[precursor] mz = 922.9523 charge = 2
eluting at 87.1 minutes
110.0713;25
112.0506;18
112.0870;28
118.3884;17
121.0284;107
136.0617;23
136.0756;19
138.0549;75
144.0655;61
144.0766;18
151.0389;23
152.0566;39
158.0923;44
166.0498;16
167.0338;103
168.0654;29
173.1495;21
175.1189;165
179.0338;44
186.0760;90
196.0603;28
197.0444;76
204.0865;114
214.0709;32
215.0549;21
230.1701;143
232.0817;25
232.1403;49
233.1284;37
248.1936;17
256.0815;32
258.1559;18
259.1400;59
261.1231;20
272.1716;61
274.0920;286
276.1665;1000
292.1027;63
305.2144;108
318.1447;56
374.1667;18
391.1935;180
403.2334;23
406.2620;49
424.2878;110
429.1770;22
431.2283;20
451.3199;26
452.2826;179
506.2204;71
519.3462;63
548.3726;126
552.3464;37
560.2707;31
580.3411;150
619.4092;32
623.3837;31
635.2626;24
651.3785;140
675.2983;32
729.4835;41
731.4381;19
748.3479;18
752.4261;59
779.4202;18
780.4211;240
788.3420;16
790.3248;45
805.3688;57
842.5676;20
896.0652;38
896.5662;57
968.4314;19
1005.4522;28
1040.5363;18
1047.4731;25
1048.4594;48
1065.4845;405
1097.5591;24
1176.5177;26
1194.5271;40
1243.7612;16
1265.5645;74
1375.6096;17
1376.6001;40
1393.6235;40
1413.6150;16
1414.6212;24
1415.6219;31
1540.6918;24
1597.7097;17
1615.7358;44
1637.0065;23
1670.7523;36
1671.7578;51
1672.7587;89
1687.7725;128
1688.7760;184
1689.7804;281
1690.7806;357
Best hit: (+304.21)-FQAEPYGLEDDTR
Confidence in the match: 0.99
Lower-ranked matches: none in contention
Elemental formula: C75[13C]7H122N18[15N]2O28
Monoisotopic mass: 1843.8913 Da
Explained intensity: 51%
Protein's organism: Homo sapiens
Peak labels:
- y(1), 175.1189
- y(2), 276.1665
- y(3), 391.1935
- y(4), 506.2204
- y(5), 635.2626
- y(6), 748.3479
- y(7), 805.3688
- y(8), 968.4314
- y(9), 1065.4845
- y(10), 1194.5271
- y(11), 1265.5645
- y(12), 1393.6235
- b(1), 452.2826
- b(2), 580.3411
- b(3), 651.3785
- b(4), 780.4211
- b(6), 1040.5363
- b(7), 1097.5591
- y(1)-NH3, 158.0923
- y(2)-H2O, 258.1559
- y(2)-NH3, 259.1400
- y(3)-NH3, 374.1667
- y(7)-NH3, 788.3420
- y(9)-H2O, 1047.4731
- y(9)-NH3, 1048.4594
- y(10)-H2O, 1176.5177
- y(12)-H2O, 1375.6096
- y(12)-NH3, 1376.6001
- a(1), 424.2878
- a(2), 552.3464
- a(3), 623.3837
- a(4), 752.4261
- int(PY-CO), 233.1284
- int(PY), 261.1231
- int(PYG), 318.1447
- int(PYGL), 431.2283
- int(PYGLE), 560.2707
- int(PYGLED), 675.2983
- imm R-NH3, 112.0870
- imm Y, 136.0756
- intact tag, 305.2144

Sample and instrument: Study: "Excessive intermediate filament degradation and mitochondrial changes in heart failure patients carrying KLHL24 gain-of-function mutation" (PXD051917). Taxon: Homo sapiens. Cardiomyocytes were lysed in SDS, reduced, alkylated, digested with trypsin, labelled with TMTpro, pooled and split into 20 high-pH fractions. FFPE heart tissue was digested label-free. Both were run on nanoLC C18 with Orbitrap Exploris 480 DDA. Digested with trypsin. The measurements used Orbitrap Exploris 480 as the mass spectrometer and HCD for fragmentation.